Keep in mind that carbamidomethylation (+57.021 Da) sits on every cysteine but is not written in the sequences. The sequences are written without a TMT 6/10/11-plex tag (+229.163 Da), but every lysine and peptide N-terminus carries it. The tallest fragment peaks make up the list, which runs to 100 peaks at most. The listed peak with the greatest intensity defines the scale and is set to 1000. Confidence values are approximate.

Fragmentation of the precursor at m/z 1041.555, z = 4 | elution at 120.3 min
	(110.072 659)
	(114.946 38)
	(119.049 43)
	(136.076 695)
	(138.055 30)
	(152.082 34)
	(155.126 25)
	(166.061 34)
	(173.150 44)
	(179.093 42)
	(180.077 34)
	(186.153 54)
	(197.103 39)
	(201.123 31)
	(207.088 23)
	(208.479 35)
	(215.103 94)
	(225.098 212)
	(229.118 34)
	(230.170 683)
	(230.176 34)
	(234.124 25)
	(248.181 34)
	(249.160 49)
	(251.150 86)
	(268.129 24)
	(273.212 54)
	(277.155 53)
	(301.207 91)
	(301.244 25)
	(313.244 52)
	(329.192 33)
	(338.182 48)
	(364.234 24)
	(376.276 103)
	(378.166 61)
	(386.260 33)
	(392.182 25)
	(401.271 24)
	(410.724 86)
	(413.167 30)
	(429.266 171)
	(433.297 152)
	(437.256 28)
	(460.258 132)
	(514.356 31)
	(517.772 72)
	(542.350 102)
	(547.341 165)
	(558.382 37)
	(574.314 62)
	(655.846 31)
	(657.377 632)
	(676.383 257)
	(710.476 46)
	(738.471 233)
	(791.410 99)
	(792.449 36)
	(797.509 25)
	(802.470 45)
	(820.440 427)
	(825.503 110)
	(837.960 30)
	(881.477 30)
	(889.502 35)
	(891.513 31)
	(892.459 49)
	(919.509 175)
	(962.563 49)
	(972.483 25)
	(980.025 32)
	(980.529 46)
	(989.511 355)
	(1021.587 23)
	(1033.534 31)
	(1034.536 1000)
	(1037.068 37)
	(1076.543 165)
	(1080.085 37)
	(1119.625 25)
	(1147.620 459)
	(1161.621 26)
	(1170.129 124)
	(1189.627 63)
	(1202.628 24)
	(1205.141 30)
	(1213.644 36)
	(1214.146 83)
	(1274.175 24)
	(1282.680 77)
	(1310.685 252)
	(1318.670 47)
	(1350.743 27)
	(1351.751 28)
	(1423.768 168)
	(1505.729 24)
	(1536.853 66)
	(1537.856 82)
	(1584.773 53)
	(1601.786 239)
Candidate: AQLDYVDLYLIHSPM(ox)SLKPGEELSPTDENGK
Match confidence: firm, 99%
Monoisotopic mass: 4162.1753 Da; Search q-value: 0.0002; From protein: Aldo-keto reductase family 1 member C3 (AKR1C3, P42330); Measured neutral mass: 4162.191 Da
Fragment ions: 110.072: immonium H, 136.076: immonium Y, 197.103: internal HS-28, 201.123: internal SL, 207.088: internal HS-18, 215.103: internal VD, 225.098: internal HS, 229.118: internal LD, 230.170: intact tag, 249.160: internal LY-28, 251.150: internal IH, 273.212: a1, 277.155: internal LY, 301.207: b1, 338.182: internal IHS, 364.234: internal LIH, 376.276: y1, 378.166: internal DYV, 392.182: internal LDY, 401.271: a2, 413.167: internal PGEE, 429.266: b2, 433.297: y2, 514.356: a3, 542.350: b3, 547.341: y3, 558.382: internal SLK, 657.377: b4, 676.383: y4, 791.410: y5, 792.449: a5, 802.470: internal PM(ox)SLK, 820.440: b5, 891.513: a6, 892.459: y6, 919.509: b6, 972.483: y7-17, 980.025: y14^2, 980.529: y14^2 13C, 989.511: y7, 1034.536: b7, 1076.543: y8, 1080.085: y16^2, 1119.625: a8, 1147.620: b8, 1189.627: y9, 1282.680: a9, 1310.685: b9, 1318.670: y10, 1423.768: b10, 1536.853: b11, 1537.856: b11 13C, 1584.773: y13-17, 1601.786: y13

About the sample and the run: This sample is of Homo sapiens origin. Cleaved with trypsin. Data were collected with HCD fragmentation on Q Exactive HF.